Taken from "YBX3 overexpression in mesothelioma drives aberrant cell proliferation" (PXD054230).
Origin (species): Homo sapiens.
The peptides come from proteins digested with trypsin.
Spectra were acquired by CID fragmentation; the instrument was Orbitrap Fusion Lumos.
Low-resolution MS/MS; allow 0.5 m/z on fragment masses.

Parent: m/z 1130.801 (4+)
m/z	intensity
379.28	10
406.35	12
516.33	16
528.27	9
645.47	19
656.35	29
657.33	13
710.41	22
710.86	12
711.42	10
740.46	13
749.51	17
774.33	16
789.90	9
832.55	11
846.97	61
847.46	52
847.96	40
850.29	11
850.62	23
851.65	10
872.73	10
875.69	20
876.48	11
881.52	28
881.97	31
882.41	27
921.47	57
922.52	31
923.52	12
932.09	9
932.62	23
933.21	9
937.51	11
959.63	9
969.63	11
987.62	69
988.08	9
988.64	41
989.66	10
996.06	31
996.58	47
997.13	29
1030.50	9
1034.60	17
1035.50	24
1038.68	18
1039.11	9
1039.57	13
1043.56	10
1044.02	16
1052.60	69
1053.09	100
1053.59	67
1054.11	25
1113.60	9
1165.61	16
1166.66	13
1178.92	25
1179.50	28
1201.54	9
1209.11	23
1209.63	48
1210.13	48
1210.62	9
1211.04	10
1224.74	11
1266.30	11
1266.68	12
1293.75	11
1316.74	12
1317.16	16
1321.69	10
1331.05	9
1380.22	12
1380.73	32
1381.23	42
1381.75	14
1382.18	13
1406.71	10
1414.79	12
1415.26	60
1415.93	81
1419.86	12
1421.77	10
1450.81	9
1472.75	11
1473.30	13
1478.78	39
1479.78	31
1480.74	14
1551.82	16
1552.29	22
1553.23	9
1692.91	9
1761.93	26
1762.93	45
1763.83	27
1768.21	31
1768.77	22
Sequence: [TMTpro]-TPFVTHPGYDTGN[Deamidated]GIQLPGTSGQQPSVGQQMIFEEHGFR
Probability correct: 99%
Modified residues: a TMTpro tag on the N-terminus and deamidation on N13
Chemical formula: C194[13C]7H300N52[15N]2O63S
Calculated mass: 4519.1828 Da
From protein: Fibronectin (FN1, P02751)
Position in protein: 2111-2149
Taxon: Homo sapiens
Neutral mass: 4519.175 Da
Assignments:
- y3, 379.28
- y4, 516.33
- y5, 645.47
- y6, 774.33
- y7, 921.47
- y8, 1034.60
- y9, 1165.61
- y10, 1293.75
- y11, 1421.77
- y12, 1478.78
- y15, 1761.93
- y22²⁺, 1209.11
- y26²⁺, 1414.79
- y33³⁺, 1178.92
- b1, 406.35
- b4, 749.51
- b5, 850.62
- b6, 987.62
- b10²⁺, 710.41
- b13, 1692.91
- b13²⁺, 846.97
- b14²⁺, 875.69
- b15²⁺, 932.09
- b16²⁺, 996.06
- b17²⁺, 1052.60
- b24²⁺, 1380.22
- b5-H2O, 832.55
- b6-H2O, 969.63
- b10 or b25-H2O²⁺, 1419.86
- b5 iso1, 851.65
- y7 iso1, 922.52
- y9 iso1, 1166.66
- y12 iso1, 1479.78